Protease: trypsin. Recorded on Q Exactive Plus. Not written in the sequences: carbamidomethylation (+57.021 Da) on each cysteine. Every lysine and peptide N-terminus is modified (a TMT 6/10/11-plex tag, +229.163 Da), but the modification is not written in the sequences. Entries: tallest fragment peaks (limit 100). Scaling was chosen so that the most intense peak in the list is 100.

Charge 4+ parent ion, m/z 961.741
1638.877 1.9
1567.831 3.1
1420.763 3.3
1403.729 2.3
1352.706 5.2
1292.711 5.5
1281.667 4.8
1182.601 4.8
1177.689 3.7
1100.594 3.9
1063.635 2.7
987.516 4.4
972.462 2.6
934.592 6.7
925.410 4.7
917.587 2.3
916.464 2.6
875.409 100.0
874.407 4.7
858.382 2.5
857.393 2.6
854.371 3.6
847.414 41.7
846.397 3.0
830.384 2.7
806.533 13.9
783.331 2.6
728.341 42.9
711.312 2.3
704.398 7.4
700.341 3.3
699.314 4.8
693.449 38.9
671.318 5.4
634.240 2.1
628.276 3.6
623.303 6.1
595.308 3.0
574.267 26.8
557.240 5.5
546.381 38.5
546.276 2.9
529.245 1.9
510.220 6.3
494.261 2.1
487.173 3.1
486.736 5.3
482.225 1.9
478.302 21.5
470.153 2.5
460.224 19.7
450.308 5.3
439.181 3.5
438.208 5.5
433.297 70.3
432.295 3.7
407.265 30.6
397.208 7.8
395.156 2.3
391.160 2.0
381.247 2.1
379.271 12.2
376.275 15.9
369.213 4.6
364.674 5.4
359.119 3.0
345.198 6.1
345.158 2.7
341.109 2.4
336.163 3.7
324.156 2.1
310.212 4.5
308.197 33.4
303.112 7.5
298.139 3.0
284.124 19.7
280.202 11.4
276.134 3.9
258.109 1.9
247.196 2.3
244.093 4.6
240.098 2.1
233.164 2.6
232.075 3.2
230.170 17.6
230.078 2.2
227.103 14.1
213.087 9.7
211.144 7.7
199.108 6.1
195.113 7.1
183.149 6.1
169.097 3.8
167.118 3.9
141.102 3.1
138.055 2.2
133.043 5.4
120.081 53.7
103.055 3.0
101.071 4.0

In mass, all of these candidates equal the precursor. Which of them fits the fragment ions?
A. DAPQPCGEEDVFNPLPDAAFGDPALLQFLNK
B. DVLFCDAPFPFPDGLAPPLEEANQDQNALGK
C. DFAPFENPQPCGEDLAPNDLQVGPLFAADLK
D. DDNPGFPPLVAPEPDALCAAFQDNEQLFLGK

(D)
Counting the matched b and y ions gives 2 for A, 4 for B, 2 for C and 21 for D.

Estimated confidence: 99%
Ion assignments:
- 101.071: imm. Q
- 120.081: imm. F
- 133.043: imm. C(cam)
- 141.102: internal AP-CO
- 167.118: internal PP-CO
- 169.097: internal AP
- 183.149: internal PL-CO
- 195.113: internal PP
- 199.108: internal PE-CO
- 211.144: internal PL
- 213.087: internal PD
- 227.103: internal PE
- 230.078: internal DN
- 230.170: tag ion
- 232.075: internal CA
- 240.098: internal EQ-H2O
- 244.093: internal QD
- 258.109: internal EQ
- 276.134: internal FQ
- 284.124: internal PDA
- 298.139: internal APE
- 303.112: internal CAA
- 308.197: internal PPL
- 310.212: internal PLV
- 324.156: internal PEP
- 341.109: internal DNE-H2O
- 345.158: internal ALC
- 345.198: b1
- 359.119: internal DNE
- 376.275: y1
- 381.247: internal PLVA
- 391.160: internal FQD
- 397.208: internal VAPE
- 407.265: internal PPLV
- 433.297: y2
- 439.181: internal PEPD
- 460.224: b2
- 478.302: internal PPLVA
- 510.220: internal PEPDA
- 546.276: a3
- 546.381: y3
- 557.240: b3-NH3
- 574.267: b3
- 623.303: internal PEPDAL
- 628.276: internal PDALCA
- 671.318: b4
- 693.449: y4
- 700.341: a5
- 711.312: b5-NH3
- 728.341: b5
- 806.533: y5
- 847.414: a6
- 857.393: b6-H2O
- 858.382: b6-NH3
- 875.409: b6
- 934.592: y6
- 972.462: b7
- 1063.635: y7
- 1182.601: b9
- 1281.667: b10
- 1292.711: y9
- 1352.706: b11
- 1403.729: y10-NH3
- 1420.763: y10
- 1567.831: y11
- 1638.877: y12